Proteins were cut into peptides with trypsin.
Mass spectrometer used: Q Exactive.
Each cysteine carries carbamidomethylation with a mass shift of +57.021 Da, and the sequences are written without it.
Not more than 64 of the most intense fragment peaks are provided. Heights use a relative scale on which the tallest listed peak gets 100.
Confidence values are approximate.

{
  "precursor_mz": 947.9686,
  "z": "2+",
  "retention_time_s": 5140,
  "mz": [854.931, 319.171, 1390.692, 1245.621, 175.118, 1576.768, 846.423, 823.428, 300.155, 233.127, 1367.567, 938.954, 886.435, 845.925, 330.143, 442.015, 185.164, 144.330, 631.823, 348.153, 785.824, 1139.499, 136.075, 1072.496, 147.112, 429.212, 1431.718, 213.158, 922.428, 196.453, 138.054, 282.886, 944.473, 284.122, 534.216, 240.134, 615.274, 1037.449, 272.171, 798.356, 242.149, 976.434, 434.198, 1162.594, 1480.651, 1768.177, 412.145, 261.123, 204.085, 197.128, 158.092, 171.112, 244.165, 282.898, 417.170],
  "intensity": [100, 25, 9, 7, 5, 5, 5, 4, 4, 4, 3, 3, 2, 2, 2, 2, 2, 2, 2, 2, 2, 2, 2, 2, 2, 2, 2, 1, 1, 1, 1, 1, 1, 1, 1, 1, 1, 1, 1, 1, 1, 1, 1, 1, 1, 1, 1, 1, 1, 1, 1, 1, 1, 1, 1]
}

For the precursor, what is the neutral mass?
The expression (m/z − 1.00728) × 2 evaluates to 1893.923 Da.

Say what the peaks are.
y1 at 175.118, y3 at 319.171, y4 at 434.198, y7 at 823.428, y11++ at 631.823, y15++ at 854.931, b3 at 284.122, b5 at 534.216, b10 at 1072.496, b14 at 1576.768, y1-NH3 at 158.092, y4-NH3 at 417.170, y11-NH3 at 1245.621, y13-NH3 at 1431.718, y15-H2O++ at 845.925, y15-NH3++ at 846.423, b6-H2O at 615.274, prec-H2O++ at 938.954, internal VP at 197.128, internal PY-CO at 233.127, internal PY at 261.123, internal PYS-H2O at 330.143, internal PYS at 348.153, immonium Y at 136.075

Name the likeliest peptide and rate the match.
* ADPYSVPARDYLIDGSR - 0.99

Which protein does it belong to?
Vinculin (VCL, A0A671YLN9), residues 97 to 113.

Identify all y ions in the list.
y1, y3, y4, y7, y11 and y15.

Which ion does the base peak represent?
m/z 854.931 corresponds to y15++, i.e. the last 15 residues (PYSVPARDYLIDGSR), charge 2+.